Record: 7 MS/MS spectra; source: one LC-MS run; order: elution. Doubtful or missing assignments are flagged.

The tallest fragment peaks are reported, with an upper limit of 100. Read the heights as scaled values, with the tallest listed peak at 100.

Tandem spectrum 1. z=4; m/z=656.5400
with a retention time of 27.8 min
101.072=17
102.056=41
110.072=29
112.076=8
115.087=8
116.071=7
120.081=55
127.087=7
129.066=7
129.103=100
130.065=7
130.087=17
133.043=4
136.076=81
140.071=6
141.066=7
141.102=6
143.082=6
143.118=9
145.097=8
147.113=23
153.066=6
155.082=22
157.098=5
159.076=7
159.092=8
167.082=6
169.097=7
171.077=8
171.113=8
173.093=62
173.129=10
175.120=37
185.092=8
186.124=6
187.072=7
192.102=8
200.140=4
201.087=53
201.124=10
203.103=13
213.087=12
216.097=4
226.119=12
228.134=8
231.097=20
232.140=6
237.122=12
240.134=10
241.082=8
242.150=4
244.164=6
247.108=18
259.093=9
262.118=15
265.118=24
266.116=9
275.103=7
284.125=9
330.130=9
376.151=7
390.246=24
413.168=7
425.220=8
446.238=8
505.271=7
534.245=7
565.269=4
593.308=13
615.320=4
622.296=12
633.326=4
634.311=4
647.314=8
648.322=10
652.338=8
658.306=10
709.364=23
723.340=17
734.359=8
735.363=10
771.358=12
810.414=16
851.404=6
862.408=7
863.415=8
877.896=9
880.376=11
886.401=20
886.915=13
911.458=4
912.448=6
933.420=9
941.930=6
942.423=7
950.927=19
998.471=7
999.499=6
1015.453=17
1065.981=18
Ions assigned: 102.056 -> imm E, 120.081 -> imm F, 136.076 -> imm Y, 169.097 -> y4(3+), 173.093 -> a2, 175.120 -> y1, 201.087 -> b2, 237.122 -> y6(3+), 330.130 -> b3, 390.246 -> y3, 505.271 -> y4, 652.338 -> y5, 709.364 -> y6, 771.358 -> y13(2+), 810.414 -> y7, 877.896 -> y15-NH3(2+), 886.401 -> y15(2+), 911.458 -> y8, 941.930 -> y16-H2O(2+), 942.423 -> y16-NH3(2+), 950.927 -> y16(2+), 998.471 -> y9, 1015.453 -> y17(2+), 1065.981 -> y18(2+)
Candidate peptides:
1) AEEYTEETEEREESTTGFDKSR, 99%
Monoisotopic mass: 2622.1205 Da; Intensity explained: 41%; Neutral mass: 2622.131 Da; Order not shown by the fragments: A1-E2, T8-E9, E10-E13, K20-S21

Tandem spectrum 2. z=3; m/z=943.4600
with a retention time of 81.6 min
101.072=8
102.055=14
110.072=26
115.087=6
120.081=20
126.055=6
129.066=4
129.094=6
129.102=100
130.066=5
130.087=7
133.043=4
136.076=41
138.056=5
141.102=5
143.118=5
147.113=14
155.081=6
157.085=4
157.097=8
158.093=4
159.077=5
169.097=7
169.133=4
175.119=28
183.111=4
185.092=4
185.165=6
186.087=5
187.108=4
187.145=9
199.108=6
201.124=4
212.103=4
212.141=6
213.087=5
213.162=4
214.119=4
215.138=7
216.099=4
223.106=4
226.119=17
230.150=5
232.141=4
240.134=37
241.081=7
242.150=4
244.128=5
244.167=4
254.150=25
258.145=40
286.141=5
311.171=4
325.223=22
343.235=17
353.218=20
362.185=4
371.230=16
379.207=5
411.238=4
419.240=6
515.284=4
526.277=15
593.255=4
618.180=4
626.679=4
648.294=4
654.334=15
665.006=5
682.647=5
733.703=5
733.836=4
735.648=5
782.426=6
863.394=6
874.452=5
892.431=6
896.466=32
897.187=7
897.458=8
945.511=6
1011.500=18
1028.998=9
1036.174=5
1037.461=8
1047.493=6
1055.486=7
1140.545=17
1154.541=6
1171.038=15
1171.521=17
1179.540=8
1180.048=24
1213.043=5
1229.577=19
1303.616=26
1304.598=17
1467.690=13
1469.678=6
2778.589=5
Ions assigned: 101.072 -> imm Q, 102.055 -> imm E, 120.081 -> imm F, 129.102 -> a2, 136.076 -> imm Y, 157.097 -> b2, 158.093 -> y1-NH3, 159.077 -> internal GT, 175.119 -> y1, 185.165 -> internal LV-CO, 187.145 -> internal TL-CO, 213.162 -> internal LV, 215.138 -> internal TL, 230.150 -> a3, 232.141 -> y2, 240.134 -> b3-H2O, 244.128 -> internal DK, 258.145 -> b3, 286.141 -> internal VGE, 343.235 -> a4, 353.218 -> b4-H2O, 362.185 -> y3-NH3, 371.230 -> b4, 379.207 -> y3, 526.277 -> y4, 654.334 -> y5, 733.836 -> y11(2+), 782.426 -> y6, 896.466 -> y7, 1011.500 -> y8, 1028.998 -> y16(2+), 1140.545 -> y9, 1171.038 -> y19-NH3(2+), 1179.540 -> y19(2+), 1180.048 -> y19(2+) M+1, 1303.616 -> y10
Candidate peptides:
1) VGTLVGEDKYGNKYYEDNKQFFGR as its M+1 isotope, 75%
2) VGTLVGEDKYGN(deam)KYYEDNKQFFGR, 15%
Neutral mass: 2827.358 Da (M+1 peak)

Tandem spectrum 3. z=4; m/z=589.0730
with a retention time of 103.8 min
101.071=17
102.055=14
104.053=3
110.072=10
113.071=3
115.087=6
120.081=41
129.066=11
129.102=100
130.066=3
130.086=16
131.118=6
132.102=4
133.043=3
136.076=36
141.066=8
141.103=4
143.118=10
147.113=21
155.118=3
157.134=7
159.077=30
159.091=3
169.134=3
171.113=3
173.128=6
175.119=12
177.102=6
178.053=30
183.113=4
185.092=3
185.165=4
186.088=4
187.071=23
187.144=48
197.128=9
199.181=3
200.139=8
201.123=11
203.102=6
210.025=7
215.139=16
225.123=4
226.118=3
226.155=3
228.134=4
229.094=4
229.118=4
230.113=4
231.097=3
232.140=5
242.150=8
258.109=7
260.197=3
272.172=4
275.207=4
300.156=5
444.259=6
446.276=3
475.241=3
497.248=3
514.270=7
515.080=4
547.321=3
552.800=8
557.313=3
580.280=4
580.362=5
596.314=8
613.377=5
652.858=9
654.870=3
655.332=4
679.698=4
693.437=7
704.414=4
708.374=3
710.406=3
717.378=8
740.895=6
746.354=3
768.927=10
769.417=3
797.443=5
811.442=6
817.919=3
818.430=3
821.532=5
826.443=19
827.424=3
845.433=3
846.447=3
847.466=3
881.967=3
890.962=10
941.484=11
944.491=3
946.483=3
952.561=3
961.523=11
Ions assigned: 101.071 -> imm Q, 104.053 -> imm M, 120.081 -> imm F, 129.102 -> y1-H2O, 130.086 -> y1-NH3, 147.113 -> y1, 159.077 -> a2, 187.071 -> b2, 275.207 -> y2, 300.156 -> b3, 693.437 -> y6, 740.895 -> y13(2+), 797.443 -> y14(2+), 821.532 -> y7, 952.561 -> y8
Candidate peptides:
1) DALQGFKITQNNAMKISFAKK, 90%
Monoisotopic mass: 2352.2624 Da; Intensity explained: 33%; Neutral mass: 2352.263 Da; Order not shown by the fragments: D1-A2, Q4-K7, T9-A13, I16-A19

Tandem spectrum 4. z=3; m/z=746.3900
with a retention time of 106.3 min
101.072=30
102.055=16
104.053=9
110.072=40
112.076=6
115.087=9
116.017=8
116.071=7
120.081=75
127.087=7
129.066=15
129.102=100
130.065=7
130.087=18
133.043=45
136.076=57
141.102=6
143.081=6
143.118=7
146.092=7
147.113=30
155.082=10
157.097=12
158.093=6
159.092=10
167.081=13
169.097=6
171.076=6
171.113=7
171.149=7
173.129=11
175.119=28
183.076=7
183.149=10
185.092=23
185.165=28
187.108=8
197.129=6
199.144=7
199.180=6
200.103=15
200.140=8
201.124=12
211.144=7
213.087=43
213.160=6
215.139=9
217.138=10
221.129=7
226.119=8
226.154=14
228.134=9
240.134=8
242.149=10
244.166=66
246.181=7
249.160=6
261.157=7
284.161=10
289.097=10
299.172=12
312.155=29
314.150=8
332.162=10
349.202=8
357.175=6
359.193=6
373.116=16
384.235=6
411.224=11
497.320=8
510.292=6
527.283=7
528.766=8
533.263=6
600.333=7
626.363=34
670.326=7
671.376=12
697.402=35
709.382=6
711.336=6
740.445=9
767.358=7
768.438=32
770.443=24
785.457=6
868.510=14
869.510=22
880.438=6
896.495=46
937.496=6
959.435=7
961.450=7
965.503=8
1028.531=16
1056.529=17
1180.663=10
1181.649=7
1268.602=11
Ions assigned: 101.072 -> imm Q, 102.055 -> imm E, 120.081 -> b2-NH3(2+), 129.102 -> y1-H2O, 130.087 -> y1-NH3, 133.043 -> imm C(cam), 147.113 -> y1, 226.154 -> y2-H2O, 244.166 -> y2, 249.160 -> b4(2+), 299.172 -> internal VAQ, 312.155 -> internal PDV, 349.202 -> b6(2+), 357.175 -> internal QID, 359.193 -> y3, 373.116 -> internal C(cam)PD, 384.235 -> b3, 411.224 -> internal PDVV, 497.320 -> b4, 510.292 -> internal PDVVV, 528.766 -> b9(2+), 600.333 -> y5, 626.363 -> b5, 671.376 -> y6, 697.402 -> b6, 740.445 -> a7, 768.438 -> b7, 770.443 -> y7, 869.510 -> y8, 896.495 -> b8, 1028.531 -> a9, 1056.529 -> b9, 1180.663 -> y11, 1268.602 -> b11
Candidate peptides:
1) RVQIEAAQC(cam)PDVVVAQIDPK as its M+1 isotope, 90%
Monoisotopic mass: 2235.1682 Da; Intensity explained: 53%; Neutral mass: 2236.148 Da (M+1 peak); Order not shown by the fragments: R1-Q3, P10-D11, Q16-I17

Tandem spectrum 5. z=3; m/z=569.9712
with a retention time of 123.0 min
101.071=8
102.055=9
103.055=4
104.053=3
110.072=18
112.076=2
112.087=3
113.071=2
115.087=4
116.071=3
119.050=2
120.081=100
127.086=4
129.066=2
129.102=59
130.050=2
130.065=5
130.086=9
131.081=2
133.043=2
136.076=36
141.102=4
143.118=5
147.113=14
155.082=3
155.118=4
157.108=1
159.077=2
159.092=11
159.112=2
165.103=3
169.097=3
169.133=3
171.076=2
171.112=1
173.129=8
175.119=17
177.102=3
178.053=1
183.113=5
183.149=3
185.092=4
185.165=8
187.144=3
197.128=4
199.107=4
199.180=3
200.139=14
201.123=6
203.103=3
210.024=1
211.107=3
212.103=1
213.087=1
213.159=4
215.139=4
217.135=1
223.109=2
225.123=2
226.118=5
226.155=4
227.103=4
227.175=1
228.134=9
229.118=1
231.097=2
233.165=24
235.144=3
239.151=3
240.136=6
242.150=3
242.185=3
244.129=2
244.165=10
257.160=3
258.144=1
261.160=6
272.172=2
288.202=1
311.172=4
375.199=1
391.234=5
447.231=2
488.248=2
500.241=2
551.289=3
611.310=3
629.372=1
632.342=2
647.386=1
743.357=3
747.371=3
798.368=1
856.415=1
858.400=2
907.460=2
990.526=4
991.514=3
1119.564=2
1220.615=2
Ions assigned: 101.071 -> imm Q, 102.055 -> imm E, 120.081 -> imm F, 129.102 -> y1-H2O, 130.086 -> y1-NH3, 147.113 -> y1, 226.155 -> y2-H2O, 233.165 -> a2, 244.165 -> y2, 261.160 -> b2, 375.199 -> b3, 391.234 -> y3, 647.386 -> y5, 990.526 -> y8, 1119.564 -> y9, 1220.615 -> y10
Candidate peptides:
1) FLNLTEN(deam)DIQKFPK, 98%
Monoisotopic mass: 1706.8879 Da; Intensity explained: 44%; Neutral mass: 1706.892 Da; Order not shown by the fragments: F1-L2, N7-I9, Q10-K11

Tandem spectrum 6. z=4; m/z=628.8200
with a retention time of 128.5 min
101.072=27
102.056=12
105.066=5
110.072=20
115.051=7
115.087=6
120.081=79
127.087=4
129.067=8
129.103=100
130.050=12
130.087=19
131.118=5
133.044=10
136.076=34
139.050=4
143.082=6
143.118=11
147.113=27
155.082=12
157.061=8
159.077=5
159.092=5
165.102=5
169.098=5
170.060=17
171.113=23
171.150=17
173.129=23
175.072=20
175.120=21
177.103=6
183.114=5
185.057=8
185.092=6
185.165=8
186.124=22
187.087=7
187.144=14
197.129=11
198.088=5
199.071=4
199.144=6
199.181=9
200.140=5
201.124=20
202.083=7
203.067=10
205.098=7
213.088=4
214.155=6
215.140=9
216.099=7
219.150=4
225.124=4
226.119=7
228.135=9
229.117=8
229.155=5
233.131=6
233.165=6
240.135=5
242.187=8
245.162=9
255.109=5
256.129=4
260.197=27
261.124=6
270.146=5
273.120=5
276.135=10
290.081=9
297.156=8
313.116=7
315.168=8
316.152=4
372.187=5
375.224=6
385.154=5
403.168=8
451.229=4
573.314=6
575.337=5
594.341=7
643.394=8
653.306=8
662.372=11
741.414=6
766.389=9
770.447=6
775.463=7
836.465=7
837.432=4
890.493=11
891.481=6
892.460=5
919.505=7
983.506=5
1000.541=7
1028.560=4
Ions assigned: 101.072 -> imm Q, 102.056 -> imm E, 129.103 -> y1-H2O, 130.087 -> y1-NH3, 133.044 -> imm C(cam), 136.076 -> imm Y, 147.113 -> y1, 175.072 -> a2, 185.057 -> b2-H2O, 203.067 -> b2, 242.187 -> y2-H2O, 260.197 -> y2, 313.116 -> b3-H2O, 375.224 -> y3, 575.337 -> y5, 662.372 -> y6, 775.463 -> y7, 890.493 -> y8
Candidate peptides:
1) DSQIC(cam)ELKYDKQIDLSTVDLK as its M+1 isotope, 65%
2) DSQIC(cam)ELKYDKQ(deam)IDLSTVDLK, 25%
Neutral mass: 2511.251 Da (M+1 peak)

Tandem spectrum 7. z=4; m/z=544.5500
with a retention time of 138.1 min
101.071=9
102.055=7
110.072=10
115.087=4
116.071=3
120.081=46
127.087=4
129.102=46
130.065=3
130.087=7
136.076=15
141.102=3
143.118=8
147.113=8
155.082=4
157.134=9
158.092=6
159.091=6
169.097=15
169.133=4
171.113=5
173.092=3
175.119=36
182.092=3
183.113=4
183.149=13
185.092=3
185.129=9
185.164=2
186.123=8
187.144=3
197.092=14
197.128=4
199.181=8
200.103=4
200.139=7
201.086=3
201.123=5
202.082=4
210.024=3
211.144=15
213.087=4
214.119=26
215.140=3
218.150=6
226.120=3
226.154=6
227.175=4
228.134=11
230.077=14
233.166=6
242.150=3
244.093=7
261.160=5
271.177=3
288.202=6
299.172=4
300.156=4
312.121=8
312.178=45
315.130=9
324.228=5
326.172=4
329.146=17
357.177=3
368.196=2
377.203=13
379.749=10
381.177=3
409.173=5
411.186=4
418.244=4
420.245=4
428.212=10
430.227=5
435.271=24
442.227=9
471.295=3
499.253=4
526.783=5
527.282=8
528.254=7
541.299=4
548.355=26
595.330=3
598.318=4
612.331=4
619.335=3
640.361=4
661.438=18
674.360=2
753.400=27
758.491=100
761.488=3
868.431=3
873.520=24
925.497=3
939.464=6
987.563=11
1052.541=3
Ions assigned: 102.055 -> imm E, 110.072 -> imm H, 158.092 -> y1-NH3, 175.119 -> y1, 200.139 -> a2, 228.134 -> b2, 300.156 -> internal AVQ(deam), 312.178 -> y2, 315.130 -> internal NEA, 357.177 -> b3, 368.196 -> y6-H2O(2+), 377.203 -> y6(2+), 411.186 -> b4-NH3, 428.212 -> b4, 442.227 -> internal DPKT, 526.783 -> y9(2+), 528.254 -> y4, 541.299 -> b5, 640.361 -> b6, 674.360 -> y12-H2O(2+), 753.400 -> y6, 868.431 -> y7, 939.464 -> y8, 1052.541 -> y9
Candidate peptides:
1) INEAIVAVQ(deam)AIIADPKTDHR, 95%
Monoisotopic mass: 2174.1695 Da; Intensity explained: 25%; Neutral mass: 2174.171 Da; Order not shown by the fragments: I1-N2, A7-I11, P15-K16, T17-D18
Another precursor seems to contribute: VNDPLIFIR [z=2] - 214.119 -> b2, 288.202 -> y2, 329.146 -> b3, 435.271 -> y3, 548.355 -> y4, 661.438 -> y5, 758.491 -> y6, 873.520 -> y7, 987.563 -> y8

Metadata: The sample originates from Homo sapiens. The sample: material: peripheral blood mononuclear cells; treatment: inflammatory stimulation; extract: nuclear proteins; method: Q Exactive LC-MS/MS. Cleaved with trypsin. Fragmentation method: HCD.